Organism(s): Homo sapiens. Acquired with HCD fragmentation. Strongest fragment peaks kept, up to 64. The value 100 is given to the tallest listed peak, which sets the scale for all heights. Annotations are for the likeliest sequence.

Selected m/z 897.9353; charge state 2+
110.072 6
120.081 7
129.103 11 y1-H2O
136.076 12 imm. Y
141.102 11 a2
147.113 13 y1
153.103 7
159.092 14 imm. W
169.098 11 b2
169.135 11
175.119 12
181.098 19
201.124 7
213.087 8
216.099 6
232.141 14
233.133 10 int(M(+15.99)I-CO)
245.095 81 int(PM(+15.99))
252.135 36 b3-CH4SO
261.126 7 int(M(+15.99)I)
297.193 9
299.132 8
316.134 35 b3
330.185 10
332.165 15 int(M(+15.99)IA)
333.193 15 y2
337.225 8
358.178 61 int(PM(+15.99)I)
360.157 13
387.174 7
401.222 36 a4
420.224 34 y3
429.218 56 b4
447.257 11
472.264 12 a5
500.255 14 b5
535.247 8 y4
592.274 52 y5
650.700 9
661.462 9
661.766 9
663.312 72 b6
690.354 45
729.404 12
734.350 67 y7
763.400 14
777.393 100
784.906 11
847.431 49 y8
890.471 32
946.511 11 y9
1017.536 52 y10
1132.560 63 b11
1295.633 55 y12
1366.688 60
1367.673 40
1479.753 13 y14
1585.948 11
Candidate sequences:
- APM(+15.99)IAYDAVLAAGDSWK: 0.90
Calculated monoisotopic mass: 1793.8658 Da; Precursor error: -5.4 ppm; Matched intensity: 64%; Precursor neutral mass: 1793.856 Da; Order not fixed by the main ion series: A1-P2